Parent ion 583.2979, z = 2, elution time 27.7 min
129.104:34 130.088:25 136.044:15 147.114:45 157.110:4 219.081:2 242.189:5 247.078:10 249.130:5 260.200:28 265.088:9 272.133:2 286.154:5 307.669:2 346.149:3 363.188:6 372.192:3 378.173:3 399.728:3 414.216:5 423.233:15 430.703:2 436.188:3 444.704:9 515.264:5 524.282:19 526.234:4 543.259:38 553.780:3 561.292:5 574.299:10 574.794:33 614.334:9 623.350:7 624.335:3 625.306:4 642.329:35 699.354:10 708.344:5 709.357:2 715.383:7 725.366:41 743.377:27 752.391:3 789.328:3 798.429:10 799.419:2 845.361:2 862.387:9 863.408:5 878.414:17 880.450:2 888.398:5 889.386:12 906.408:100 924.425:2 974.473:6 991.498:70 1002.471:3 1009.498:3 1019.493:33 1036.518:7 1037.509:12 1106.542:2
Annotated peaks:
ion	m/z
y1	147.114
y2	260.200
y3	423.233
y4	524.282
y5	623.350
y6	752.391
y7	880.450
y8	1009.498
b2	286.154
b3	414.216
b4	543.259
b4++	272.133
b5	642.329
b6	743.377
b6++	372.192
b7	906.408
b8	1019.493
y1-H2O	129.104
y1-NH3	130.088
y2-H2O	242.189
y8-H2O	991.498
b4-NH3	526.234
b5-NH3	625.306
b6-H2O	725.366
b6-H2O++	363.188
b7-H2O	888.398
b7-NH3	889.386
b7-H2O++	444.704
b8-NH3	1002.471
a4	515.264
a5	614.334
a6	715.383
a7	878.414
parent-H2O++	574.299
parent-NH3++	574.794
internal TM[Dioxidation]-H2O	247.078
internal TM[Dioxidation]	265.088
internal TM[Dioxidation]L	378.173
Hits:
1. REQEVTM[Dioxidation]LK [0.90]
Modifications: dioxidation on M7 | Formula: C47H84N14O18S | Calculated mass: 1164.5809 Da | Precursor mass error: +0.3 ppm | Explained intensity: 84% | Order not fixed by the main ion series: none

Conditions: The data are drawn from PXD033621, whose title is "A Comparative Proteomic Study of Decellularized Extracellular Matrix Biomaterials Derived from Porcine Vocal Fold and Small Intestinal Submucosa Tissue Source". This one is from Sus scrofa. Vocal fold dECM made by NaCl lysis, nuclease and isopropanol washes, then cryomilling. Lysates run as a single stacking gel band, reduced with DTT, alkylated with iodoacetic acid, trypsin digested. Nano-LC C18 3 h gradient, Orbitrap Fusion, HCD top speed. Conditions of this sample: material: small intestinal submucosa; treatment: decellularized (commercial). Digestion protease: trypsin. Acquired on Orbitrap Fusion.